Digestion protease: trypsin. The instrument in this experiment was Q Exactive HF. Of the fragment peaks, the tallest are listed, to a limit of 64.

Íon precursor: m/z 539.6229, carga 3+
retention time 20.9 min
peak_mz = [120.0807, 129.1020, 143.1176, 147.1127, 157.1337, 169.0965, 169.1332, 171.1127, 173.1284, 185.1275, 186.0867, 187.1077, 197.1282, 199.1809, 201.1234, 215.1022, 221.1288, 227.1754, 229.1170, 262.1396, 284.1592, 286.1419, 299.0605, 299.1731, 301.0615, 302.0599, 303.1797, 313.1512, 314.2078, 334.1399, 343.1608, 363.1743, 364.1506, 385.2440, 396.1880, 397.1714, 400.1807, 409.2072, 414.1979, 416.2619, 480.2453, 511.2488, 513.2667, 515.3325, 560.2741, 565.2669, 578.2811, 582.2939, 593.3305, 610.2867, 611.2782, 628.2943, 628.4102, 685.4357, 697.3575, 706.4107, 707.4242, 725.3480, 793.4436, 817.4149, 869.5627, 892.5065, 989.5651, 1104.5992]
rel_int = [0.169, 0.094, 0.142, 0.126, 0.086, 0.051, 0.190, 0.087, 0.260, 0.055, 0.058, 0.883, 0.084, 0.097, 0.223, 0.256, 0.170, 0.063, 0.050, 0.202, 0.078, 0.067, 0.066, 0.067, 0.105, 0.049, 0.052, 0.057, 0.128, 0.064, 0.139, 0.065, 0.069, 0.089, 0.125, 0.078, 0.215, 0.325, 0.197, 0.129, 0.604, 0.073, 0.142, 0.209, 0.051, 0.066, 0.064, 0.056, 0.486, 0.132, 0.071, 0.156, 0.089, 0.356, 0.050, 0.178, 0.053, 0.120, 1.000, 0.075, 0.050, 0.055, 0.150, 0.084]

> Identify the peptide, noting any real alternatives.
DVQGIDPVSLIAFDK (0.99)

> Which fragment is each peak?
793.4436: y7; 187.1077: a2; 480.2453: y4; 593.3305: y5; 409.2072: y3; 173.1284: int(SL-CO); 215.1022: b2; 201.1234: int(SL); 400.1807: b4; 262.1396: y2; 414.1979: int(QGID); 169.1332: int(PV-CO); 706.4107: y6; 120.0807: imm. F; 628.2943: b6; 989.5651: y9; 143.1176: int(GI-CO); 513.2667: b5; 343.1608: b3; 610.2867: b6-H2O; 314.2078: int(SLI); 147.1127: y1; 725.3480: b7; 199.1809: int(LI-CO); 129.1020: y1-H2O; 385.2440: int(SLIA); 171.1127: int(GI); 157.1337: int(IA-CO); 1104.5992: y10; 197.1282: int(PV); 284.1592: int(PVS); 286.1419: int(GID); 299.1731: int(QGI); 334.1399: int(AFD); 227.1754: int(LI); 186.0867: int(QG); 892.5065: y8; 185.1275: int(IA); 229.1170: int(ID)

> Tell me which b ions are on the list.
b2, b3, b4, b5, b6 and b7.

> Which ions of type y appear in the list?
y1, y2, y3, y4, y5, y6, y7, y8, y9 and y10.